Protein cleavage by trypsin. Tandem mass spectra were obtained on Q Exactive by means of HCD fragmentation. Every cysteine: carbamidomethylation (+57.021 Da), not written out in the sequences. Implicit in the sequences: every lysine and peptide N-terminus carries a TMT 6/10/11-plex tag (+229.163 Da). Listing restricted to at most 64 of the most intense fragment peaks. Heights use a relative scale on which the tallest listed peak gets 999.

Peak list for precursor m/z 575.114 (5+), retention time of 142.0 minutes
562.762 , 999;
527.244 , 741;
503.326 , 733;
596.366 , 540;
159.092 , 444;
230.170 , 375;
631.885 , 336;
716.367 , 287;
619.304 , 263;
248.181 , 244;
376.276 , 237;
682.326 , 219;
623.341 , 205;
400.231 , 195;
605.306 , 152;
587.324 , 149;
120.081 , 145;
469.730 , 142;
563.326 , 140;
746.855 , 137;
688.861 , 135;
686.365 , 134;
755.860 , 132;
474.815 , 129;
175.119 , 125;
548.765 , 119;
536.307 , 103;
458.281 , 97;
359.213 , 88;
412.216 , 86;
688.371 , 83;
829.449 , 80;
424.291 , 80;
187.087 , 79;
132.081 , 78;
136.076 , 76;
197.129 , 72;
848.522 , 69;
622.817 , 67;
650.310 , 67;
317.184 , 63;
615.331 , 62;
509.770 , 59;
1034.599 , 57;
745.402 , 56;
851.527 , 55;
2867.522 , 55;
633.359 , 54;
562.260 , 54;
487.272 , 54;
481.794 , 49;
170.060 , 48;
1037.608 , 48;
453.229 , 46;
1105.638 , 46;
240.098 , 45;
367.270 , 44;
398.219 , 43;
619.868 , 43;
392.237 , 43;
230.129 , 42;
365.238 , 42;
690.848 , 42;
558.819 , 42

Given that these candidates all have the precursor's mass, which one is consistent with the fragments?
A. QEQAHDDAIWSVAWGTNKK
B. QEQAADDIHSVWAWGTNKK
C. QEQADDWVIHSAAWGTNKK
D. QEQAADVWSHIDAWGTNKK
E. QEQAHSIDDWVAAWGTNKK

Option: A; peptide: QEQAHDDAIWSVAWGTNKK. Matched b and y ions per candidate: 16 for A, 11 for B, 10 for C, 10 for D and 11 for E.

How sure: 0.90
Close rivals: EQQAHDDAIWSVAWGTNKK [0.05]
Marked peaks (best match): {"562.762": "b8^2", "527.244": "b7^2", "503.326": "y5^2", "596.366": "y6^2", "159.092": "imm W", "230.170": "cleaved tag", "631.885": "y7^2", "619.304": "b9^2", "376.276": "y1", "469.730": "b6^2", "746.855": "b11-H2O^2", "686.365": "b4", "755.860": "b11^2", "474.815": "y4^2", "412.216": "b5^2", "424.291": "y3^2", "615.331": "b3", "487.272": "b2", "367.270": "y2^2"}